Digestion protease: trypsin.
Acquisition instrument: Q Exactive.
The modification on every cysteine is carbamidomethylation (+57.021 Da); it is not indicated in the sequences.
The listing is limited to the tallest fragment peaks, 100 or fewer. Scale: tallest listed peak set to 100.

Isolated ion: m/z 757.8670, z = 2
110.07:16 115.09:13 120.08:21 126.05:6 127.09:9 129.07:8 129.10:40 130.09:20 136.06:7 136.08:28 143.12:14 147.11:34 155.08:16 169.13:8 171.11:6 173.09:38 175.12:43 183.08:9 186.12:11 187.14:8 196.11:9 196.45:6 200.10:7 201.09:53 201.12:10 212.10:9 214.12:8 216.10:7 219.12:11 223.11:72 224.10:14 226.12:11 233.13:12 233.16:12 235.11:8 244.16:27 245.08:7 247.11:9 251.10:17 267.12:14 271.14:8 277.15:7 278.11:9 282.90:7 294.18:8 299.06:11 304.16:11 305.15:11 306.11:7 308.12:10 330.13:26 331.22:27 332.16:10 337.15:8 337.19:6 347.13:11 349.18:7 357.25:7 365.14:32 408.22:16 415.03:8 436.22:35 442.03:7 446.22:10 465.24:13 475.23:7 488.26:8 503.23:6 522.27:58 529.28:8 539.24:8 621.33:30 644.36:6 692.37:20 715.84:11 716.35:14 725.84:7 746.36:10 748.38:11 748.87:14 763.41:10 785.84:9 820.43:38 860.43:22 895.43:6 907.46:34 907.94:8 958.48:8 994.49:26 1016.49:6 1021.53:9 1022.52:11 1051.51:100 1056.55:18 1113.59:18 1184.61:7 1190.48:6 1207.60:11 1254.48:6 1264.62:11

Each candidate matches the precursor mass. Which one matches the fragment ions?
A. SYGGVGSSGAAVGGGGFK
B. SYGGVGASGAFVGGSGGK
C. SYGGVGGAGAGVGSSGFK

Final answer: A, SYGGVGSSGAAVGGGGFK.

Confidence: 99%
Peak annotations: 147.11 is y1, 294.18 is y2, 408.22 is y4, 465.24 is y5, 522.27 is y6, 621.33 is y7, 692.37 is y8, 763.41 is y9, 820.43 is y10, 907.46 is y11, 994.49 is y12, 1051.51 is y13, 1207.60 is y15, 1264.62 is y16, 251.10 is b2, 308.12 is b3, 365.14 is b4, 129.10 is y1-H2O, 130.09 is y1-NH3, 277.15 is y2-NH3, 347.13 is b4-H2O, 503.23 is b6-H2O, 223.11 is a2, 337.15 is a4, 129.07 is int(GA), 143.12 is int(AV-CO), 171.11 is int(AV), 200.10 is int(GAA), 214.12 is int(GGV), 216.10 is int(SGA), 271.14 is int(GGVG), 278.11 is int(YGG), 120.08 is imm. F, 136.08 is imm. Y